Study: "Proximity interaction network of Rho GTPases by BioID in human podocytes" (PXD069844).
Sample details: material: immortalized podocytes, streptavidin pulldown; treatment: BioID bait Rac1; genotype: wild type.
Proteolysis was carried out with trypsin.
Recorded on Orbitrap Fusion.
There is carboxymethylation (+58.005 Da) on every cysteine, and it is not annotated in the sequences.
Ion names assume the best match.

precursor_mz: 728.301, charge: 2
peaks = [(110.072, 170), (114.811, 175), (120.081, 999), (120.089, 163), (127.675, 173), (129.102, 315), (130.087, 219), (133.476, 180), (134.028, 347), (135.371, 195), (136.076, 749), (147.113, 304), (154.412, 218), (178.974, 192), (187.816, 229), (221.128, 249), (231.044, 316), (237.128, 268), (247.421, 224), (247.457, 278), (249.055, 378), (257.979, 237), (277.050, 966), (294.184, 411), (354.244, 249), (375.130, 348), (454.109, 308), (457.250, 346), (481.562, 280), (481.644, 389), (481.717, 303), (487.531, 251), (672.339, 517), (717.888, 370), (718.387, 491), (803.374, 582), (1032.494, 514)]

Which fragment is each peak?
  147.113 y1
  294.184 y2
  457.250 y3
  672.339 y5
  803.374 y6
  1032.494 y8
  277.050 b2
  129.102 y1-H2O
  130.087 y1-NH3
  134.028 a1
  249.055 a2
  120.081 imm F
  136.076 imm Y

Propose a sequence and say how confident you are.
1. CDFTQMSQYFK [99%]

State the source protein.
DNA topoisomerase 1 (TOP1, P11387), residues 300 to 310.